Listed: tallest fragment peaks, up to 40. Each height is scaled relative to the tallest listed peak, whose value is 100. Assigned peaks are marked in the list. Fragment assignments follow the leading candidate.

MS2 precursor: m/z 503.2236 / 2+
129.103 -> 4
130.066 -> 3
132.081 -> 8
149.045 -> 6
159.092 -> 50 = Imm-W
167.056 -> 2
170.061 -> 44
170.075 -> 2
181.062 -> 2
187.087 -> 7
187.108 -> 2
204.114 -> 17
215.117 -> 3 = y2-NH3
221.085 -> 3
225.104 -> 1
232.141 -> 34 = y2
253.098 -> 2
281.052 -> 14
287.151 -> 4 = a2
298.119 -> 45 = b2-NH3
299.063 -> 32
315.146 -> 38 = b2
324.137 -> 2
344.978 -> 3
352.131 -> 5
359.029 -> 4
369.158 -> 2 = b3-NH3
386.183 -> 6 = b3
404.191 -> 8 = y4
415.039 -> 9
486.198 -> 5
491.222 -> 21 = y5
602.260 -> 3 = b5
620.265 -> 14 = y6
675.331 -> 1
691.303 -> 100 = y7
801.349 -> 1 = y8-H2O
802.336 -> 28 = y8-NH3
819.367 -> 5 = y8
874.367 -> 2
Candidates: {"WQAESGDGR": "very high, 99%"}
Elemental formula: C41H60N14O16 | Precursor error: +1.5 ppm | From protein: Receptor-type tyrosine-protein phosphatase U (PTPRU, Q92729) | Position in protein: 1367-1375 | Protein's organism: Homo sapiens | Order not fixed by the main ion series: G6-D7, G8-R9

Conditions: The biological source of the sample is Homo sapiens. Proteins were digested with trypsin. Which fragmentation method? HCD.